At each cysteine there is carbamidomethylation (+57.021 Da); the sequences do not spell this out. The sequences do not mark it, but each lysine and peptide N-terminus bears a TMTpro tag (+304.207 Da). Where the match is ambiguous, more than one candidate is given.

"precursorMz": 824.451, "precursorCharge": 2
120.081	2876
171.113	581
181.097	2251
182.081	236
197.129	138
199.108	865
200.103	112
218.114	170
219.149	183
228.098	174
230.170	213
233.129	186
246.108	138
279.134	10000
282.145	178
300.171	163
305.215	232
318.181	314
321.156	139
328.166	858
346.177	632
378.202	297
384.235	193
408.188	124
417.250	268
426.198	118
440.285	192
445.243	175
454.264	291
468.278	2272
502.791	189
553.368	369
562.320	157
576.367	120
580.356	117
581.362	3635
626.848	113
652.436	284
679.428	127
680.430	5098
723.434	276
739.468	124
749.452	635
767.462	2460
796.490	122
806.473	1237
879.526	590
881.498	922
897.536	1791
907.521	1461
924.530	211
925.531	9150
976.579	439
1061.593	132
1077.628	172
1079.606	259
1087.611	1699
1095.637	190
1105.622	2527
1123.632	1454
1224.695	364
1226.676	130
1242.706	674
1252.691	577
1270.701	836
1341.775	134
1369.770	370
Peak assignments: y1 +Y = 182.081, y2 +P = 279.134, y3 +V = 378.202, b1 +Y = 468.278, b2 +I = 581.362, b3 +V = 680.430, b4 +S = 767.462, b6 +GT = 925.531, b8 +PT = 1123.632, b9 +F = 1270.701, b10 +V = 1369.770, b4-H2O = 749.452, b5-H2O = 806.473, b6-H2O = 907.521, b8-H2O = 1105.622, b9-H2O = 1252.691, a1 = 440.285, a2 = 553.368, a3 = 652.436, a4 = 739.468, a6 = 897.536, a8 = 1095.637, a9 = 1242.706, a10 = 1341.775, internal TP-CO = 171.113, internal TP-H2O = 181.097, internal VP = 197.129, internal TP = 199.108, internal SGT-H2O = 228.098, internal SGT = 246.108, internal PTF-H2O = 328.166, internal PTF = 346.177, internal PTFV = 445.243, Imm-F = 120.081, intact tag = 305.215
Shortlist: {"YIVSGTPTFVPY": "high, 99%"}
Modified residues: only the fixed ones
Backbone bonds with an ion: 9 of 11
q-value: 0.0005
Peptide ends: one end was not made by the enzyme
Order taken from the database: G5-T6, P7-T8

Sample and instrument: In terms of species, the sample is from Rattus norvegicus. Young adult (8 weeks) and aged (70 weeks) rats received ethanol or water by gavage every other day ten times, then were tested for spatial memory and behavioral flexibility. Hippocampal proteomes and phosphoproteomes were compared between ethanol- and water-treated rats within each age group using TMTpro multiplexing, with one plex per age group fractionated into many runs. Sample conditions: material: hippocampus; time: young adult (8 weeks old at start); tmt mix: ethanol gavage and water gavage rats; fraction: 11. The proteins were cleaved with trypsin. Source instrument: Q Exactive HF.